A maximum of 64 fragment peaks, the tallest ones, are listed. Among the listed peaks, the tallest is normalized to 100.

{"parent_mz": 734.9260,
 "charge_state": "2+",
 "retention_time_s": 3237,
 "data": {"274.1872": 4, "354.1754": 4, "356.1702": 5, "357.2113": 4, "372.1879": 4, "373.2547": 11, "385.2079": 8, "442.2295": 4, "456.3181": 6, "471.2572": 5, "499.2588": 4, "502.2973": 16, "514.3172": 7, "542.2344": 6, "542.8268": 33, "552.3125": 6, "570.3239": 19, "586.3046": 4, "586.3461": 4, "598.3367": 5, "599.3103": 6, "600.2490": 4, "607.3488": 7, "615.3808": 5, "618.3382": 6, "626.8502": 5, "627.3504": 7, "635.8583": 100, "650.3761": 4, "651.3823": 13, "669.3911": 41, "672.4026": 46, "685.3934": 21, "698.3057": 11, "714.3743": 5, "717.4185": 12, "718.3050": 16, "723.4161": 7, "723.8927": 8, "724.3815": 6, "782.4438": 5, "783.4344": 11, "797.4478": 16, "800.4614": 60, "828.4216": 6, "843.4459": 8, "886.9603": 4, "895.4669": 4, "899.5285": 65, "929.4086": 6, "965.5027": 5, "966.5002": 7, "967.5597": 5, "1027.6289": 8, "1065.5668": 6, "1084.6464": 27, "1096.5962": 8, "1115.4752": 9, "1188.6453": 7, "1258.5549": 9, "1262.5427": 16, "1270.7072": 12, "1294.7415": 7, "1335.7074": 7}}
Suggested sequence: VVGEGKVQGLEVVR, 99%
Monoisotopic mass: 1467.8409 Da; Matched intensity: 73%; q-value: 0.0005; Observed mass: 1467.837 Da; Stretches of unproven order: none
Peaks accounted for:
y2+ +VR	274.1872
y3+ +V	373.2547
y4+ +E	502.2973
y5+ +L	615.3808
y6+ +G	672.4026
y7+ +Q	800.4614
y8+ +V	899.5285
y9+ +K	1027.6289
y9++	514.3172
y10+ +G	1084.6464
y10++	542.8268
y11++ +E	607.3488
y12+ +G	1270.7072
y12++	635.8583
y13++ +V	685.3934
b4+	385.2079
b5+ +G	442.2295
b6+ +K	570.3239
b7+ +V	669.3911
b8+ +Q	797.4478
b10+ +GL	967.5597
b11+ +E	1096.5962
b12++ +V	598.3367
b13+ +V	1294.7415
y7-H2O+	782.4438
y7-NH3+	783.4344
y12-H2O++	626.8502
y12-NH3++	627.3504
b6-H2O+	552.3125
b7-H2O+	651.3823
a4+	357.2113
int. GEGK	372.1879

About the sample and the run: Recorded for this sample: organism: acid mine drainage microbial community; material: biofilm; time: time point 0; setting: laboratory bioreactor, 40 °C, aerobic. Digestion protease: trypsin. Instrument: LTQ Orbitrap Velos (fragmentation by CID).